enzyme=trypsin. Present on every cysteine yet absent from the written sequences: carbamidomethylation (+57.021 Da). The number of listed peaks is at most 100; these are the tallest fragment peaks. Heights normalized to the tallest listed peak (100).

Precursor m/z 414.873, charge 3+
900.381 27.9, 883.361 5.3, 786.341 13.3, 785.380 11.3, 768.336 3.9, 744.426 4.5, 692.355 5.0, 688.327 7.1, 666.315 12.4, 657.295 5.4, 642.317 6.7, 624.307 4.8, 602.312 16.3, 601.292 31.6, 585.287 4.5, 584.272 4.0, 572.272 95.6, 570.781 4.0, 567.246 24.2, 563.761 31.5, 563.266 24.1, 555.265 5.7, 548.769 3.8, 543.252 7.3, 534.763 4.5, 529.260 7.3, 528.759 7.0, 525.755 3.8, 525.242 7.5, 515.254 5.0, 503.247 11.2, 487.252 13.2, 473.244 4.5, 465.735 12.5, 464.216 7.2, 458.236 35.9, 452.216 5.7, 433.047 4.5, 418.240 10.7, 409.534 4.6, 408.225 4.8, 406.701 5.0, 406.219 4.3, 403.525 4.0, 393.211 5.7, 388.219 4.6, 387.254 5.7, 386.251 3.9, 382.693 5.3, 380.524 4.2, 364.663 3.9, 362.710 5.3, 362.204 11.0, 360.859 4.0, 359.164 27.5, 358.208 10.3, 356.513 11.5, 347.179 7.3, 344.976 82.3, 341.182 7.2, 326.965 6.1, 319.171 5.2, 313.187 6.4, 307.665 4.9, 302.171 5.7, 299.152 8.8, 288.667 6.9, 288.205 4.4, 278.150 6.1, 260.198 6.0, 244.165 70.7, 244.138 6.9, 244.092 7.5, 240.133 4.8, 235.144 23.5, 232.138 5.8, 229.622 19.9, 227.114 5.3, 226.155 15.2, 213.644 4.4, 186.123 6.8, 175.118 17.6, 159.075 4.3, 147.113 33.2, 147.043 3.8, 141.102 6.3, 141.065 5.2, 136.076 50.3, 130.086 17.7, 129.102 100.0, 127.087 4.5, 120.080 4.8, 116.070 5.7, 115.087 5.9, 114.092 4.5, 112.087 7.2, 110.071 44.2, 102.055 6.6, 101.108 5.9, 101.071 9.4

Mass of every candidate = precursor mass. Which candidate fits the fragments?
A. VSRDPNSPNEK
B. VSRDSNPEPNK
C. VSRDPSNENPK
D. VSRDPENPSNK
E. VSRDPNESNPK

Answer: C, VSRDPSNENPK.

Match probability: 0.99
Peaks accounted for: 101.108 imm K, 102.055 imm E, 112.087 imm R-NH3, 129.102 y1-H2O, 130.086 y1-NH3, 147.113 y1, 226.155 y2-H2O, 229.622 b4++, 244.165 y2, 278.150 b5++, 341.182 y3-NH3, 358.208 y3, 458.236 b4, 487.252 y4, 528.759 y9++, 529.260 y9++ isotope, 563.266 y10-H2O++, 563.761 y10-NH3++, 572.272 y10++, 584.272 y5-NH3, 601.292 y5, 624.307 b6-H2O, 642.317 b6, 688.327 y6, 785.380 y7